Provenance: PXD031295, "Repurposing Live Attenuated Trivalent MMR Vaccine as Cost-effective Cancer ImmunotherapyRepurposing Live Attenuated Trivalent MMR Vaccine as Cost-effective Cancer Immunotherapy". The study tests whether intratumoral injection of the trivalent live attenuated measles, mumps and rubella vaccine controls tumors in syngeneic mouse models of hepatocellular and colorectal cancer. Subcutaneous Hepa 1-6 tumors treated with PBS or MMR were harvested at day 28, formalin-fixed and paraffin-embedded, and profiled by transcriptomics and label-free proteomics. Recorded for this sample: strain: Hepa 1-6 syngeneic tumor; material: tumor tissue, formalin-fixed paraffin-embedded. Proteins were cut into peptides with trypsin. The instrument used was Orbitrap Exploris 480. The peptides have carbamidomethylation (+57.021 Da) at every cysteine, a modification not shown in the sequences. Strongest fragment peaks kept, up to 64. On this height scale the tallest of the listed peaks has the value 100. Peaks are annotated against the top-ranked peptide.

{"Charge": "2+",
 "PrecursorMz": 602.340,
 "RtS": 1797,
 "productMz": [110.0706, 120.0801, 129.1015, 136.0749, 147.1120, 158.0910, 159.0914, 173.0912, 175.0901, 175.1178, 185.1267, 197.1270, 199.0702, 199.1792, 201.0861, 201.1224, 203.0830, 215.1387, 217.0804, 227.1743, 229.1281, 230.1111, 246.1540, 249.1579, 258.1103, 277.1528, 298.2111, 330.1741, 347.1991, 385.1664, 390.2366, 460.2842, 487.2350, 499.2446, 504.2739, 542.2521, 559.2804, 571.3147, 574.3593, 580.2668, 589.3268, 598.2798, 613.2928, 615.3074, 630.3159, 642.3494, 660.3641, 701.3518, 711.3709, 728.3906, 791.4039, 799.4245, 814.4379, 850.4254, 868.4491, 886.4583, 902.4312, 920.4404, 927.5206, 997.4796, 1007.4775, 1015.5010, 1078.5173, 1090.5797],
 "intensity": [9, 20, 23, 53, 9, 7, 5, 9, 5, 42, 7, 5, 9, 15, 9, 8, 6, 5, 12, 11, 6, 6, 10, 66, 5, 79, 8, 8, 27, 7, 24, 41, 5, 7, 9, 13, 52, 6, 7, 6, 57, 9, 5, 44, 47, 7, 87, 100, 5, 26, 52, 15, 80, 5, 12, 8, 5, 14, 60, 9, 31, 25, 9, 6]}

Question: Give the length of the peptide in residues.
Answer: 11 residues in total.

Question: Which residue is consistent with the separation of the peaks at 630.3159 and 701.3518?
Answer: The gap equals 71.0359 and corresponds to alanine (A), which has a residue mass of 71.0371.

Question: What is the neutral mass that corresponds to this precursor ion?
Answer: Mass (neutral) 1202.665 Da, computed as (m/z − 1.00728) × 2.

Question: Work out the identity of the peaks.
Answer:
175.12 y1 +R
559.28 y5
630.32 y6 +A
701.35 y7 +A
814.44 y8 +L
927.52 y9 +L
1090.58 y10 +Y
277.15 b2 +LY
390.24 b3 +L
574.36 b5 +LA
158.09 y1-NH3
542.25 y5-NH3
613.29 y6-NH3
249.16 a2
173.09 AE-CO internal
185.13 LA internal
199.18 LL-CO internal
201.09 AE internal
227.17 LL internal
298.21 LLA internal
385.17 PSAE internal
136.07 imm(Y)

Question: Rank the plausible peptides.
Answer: LYLLAAPSAER
Probability correct: 0.99
Likely interfering peptide: KTQEQLASEMAELTAR (3+), giving y2 246.15, y3 347.20, y4 460.28, y5 589.33, b5 615.31, y6 660.36, b6 728.39, y7 791.40, b7 799.42, b8 886.46, y8 920.44, y9 1007.48, b9 1015.50, y10 1078.52